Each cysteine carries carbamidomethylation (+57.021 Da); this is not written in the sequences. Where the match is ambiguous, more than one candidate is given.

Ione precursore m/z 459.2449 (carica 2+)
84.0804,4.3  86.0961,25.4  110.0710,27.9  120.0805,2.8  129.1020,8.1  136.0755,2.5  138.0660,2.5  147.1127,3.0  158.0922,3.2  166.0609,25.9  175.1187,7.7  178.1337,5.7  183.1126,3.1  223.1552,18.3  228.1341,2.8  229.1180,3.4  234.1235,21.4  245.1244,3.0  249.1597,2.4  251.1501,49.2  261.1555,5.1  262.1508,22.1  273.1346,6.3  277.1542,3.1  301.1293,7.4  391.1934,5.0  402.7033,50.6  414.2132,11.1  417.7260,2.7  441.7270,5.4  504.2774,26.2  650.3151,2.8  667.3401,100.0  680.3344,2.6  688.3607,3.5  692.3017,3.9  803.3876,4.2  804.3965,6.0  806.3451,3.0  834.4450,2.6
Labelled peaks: 86.0961 is imm L/I | 110.0710 is imm H | 136.0755 is imm Y | 158.0922 is y1-NH3 | 175.1187 is y1 | 223.1552 is a2 | 245.1244 is y2-NH3 | 249.1597 is internal YL-CO | 251.1501 is b2 | 262.1508 is y2 | 273.1346 is internal HY-CO | 277.1542 is internal YL | 301.1293 is internal HY | 391.1934 is y3 | 402.7033 is y6++ | 414.2132 is b3 | 504.2774 is y4 | 650.3151 is y5-NH3 | 667.3401 is y5 | 804.3965 is y6
Assignment: LHYLESR, confident
Molecular formula: C41H64N12O12 | Mass error: -1.5 ppm | Matched intensity: 77% | Bonds covered: 6 of 6 | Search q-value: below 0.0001 | Observed mass: 916.475 Da | Residues the ladder does not order: none

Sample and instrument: The sample comes from Prevotella intermedia ATCC 25611 = DSM 20706. Conditions of this sample: strain: ATCC 25611. Digested with trypsin. Instrument | Orbitrap Fusion Lumos.